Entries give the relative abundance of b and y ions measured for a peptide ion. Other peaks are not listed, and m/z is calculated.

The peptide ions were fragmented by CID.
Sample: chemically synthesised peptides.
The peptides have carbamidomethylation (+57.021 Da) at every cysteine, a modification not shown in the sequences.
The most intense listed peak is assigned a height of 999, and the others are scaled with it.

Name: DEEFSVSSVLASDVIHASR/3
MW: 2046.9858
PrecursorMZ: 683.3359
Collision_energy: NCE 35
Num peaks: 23
245.077 130 b2
374.119 170 b3
399.217 10 y7(2+)
442.733 30 y8(2+)
470.247 20 y4
478.251 50 y9(2+)
521.188 120 b4
534.793 80 y10(2+)
583.331 20 y5
584.328 70 y11(2+)
608.220 70 b5
627.844 529 y12(2+)
671.360 539 y13(2+)
707.288 50 b6
720.894 350 y14(2+)
764.410 909 y15(2+)
794.320 90 b7
797.426 10 y7
837.944 939 y16(2+)
858.410 50 b16(2+)
884.458 20 y8
893.928 110 b17(2+)
902.465 999 y17(2+)

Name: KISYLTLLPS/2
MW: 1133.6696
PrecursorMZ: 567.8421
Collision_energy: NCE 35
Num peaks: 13
203.103 350 y2
316.187 50 y3
429.271 10 y4
466.794 20 b8(2+)
492.282 30 b4
515.321 90 b9(2+)
530.318 100 y5
605.366 80 b5
643.403 20 y6
706.413 30 b6
806.466 10 y7
819.497 100 b7
932.582 999 b8

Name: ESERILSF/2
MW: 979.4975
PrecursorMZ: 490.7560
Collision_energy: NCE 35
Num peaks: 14
166.086 381 y1
217.082 10 b2
253.118 999 y2
364.701 10 b6(2+)
366.202 72 y3
408.217 103 b7(2+)
426.235 10 y7(2+)
479.286 51 y4
502.226 10 b4
615.310 62 b5
635.388 31 y5
728.394 402 b6
764.430 31 y6
815.426 175 b7

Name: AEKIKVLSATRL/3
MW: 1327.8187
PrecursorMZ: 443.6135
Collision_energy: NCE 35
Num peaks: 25
201.087 190 b2
274.164 30 y5(2+)
285.684 20 b5(2+)
288.203 10 y2
329.182 70 b3
330.706 80 y6(2+)
335.218 160 b6(2+)
380.240 30 y7(2+)
389.251 180 y3
391.760 250 b7(2+)
435.276 90 b8(2+)
460.288 320 y4
470.795 20 b9(2+)
500.829 330 y9(2+)
521.319 20 b10(2+)
547.320 999 y5
564.877 699 y10(2+)
570.361 120 b5
599.369 20 b11(2+)
629.398 110 y11(2+)
660.404 230 y6
669.429 160 b6
759.472 90 y7
782.513 20 b7
887.567 20 y8

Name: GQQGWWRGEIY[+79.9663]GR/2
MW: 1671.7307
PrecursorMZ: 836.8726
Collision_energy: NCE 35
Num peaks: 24
314.146 20 b3
465.713 10 y7(2+)
475.170 80 y3
557.247 20 b5
558.753 60 y8(2+)
588.254 200 y4
651.793 100 y9(2+)
680.303 200 y10(2+)
717.297 10 y5
721.306 40 b11(2+)
743.326 999 b6
744.333 50 y11(2+)
749.817 20 b12(2+)
774.318 380 y6
808.362 40 y12(2+)
899.427 150 b7
930.419 50 y7
956.449 40 b8
1085.491 220 b9
1116.499 40 y8
1198.575 90 b10
1359.599 20 y10
1441.605 30 b11
1498.626 30 b12

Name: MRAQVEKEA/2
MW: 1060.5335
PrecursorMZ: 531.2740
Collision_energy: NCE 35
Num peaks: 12
219.098 20 y2
288.149 20 b2
347.193 60 y3
422.229 30 b7(2+)
465.754 20 y8(2+)
476.235 40 y4
487.245 999 b4
575.304 10 y5
586.313 160 b5
715.356 420 b6
774.399 20 y7
843.451 350 b7

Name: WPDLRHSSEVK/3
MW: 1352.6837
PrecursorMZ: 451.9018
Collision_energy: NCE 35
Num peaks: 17
147.113 48 y1
246.181 532 y2
284.139 32 b2
334.679 16 b5(2+)
375.224 32 y3
399.166 97 b3
403.209 48 b6(2+)
421.728 48 y7(2+)
446.725 999 b7(2+)
462.256 32 y4
478.270 354 y8(2+)
490.241 48 b8(2+)
535.783 193 y9(2+)
549.288 48 y5
554.762 306 b9(2+)
584.309 822 y10(2+)
604.296 242 b10(2+)

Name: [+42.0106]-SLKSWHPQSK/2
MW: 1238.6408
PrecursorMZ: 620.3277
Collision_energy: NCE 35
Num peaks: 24
234.145 80 y2
243.134 20 b2
298.661 20 y5(2+)
322.674 20 b5(2+)
362.203 50 y3
371.229 80 b3
391.203 10 b6(2+)
391.701 20 y6(2+)
435.217 50 y7(2+)
458.261 150 b4
459.256 979 y4
499.264 260 y8(2+)
503.759 100 b8(2+)
547.275 190 b9(2+)
555.806 509 y9(2+)
596.315 500 y5
644.340 100 b5
781.399 999 b6
782.394 629 y6
869.426 679 y7
878.452 50 b7
997.521 90 y8
1006.510 90 b8
1093.542 70 b9

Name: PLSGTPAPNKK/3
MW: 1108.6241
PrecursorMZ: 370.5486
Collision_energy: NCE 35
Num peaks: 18
147.113 30 y1
211.144 110 b2
243.655 290 y4(2+)
275.208 10 y2
298.176 20 b3
327.700 420 y6(2+)
355.198 30 b4
378.224 20 y7(2+)
389.251 30 y3
406.735 100 y8(2+)
450.251 809 y9(2+)
456.245 410 b5
482.267 10 b10(2+)
486.303 999 y4
506.793 290 y10(2+)
557.341 60 y5
624.335 30 b7
654.393 100 y6

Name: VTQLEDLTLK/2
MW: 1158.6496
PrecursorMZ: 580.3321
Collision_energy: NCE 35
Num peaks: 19
201.123 140 b2
260.197 90 y2
329.182 150 b3
359.703 20 y6(2+)
361.245 240 y3
442.266 240 b4
474.329 170 y4
480.274 999 y8(2+)
530.798 639 y9(2+)
571.309 909 b5
589.356 290 y5
686.336 70 b6
718.398 809 y6
799.420 90 b7
831.482 829 y7
900.467 40 b8
959.541 639 y8
1013.551 40 b9
1060.589 60 y9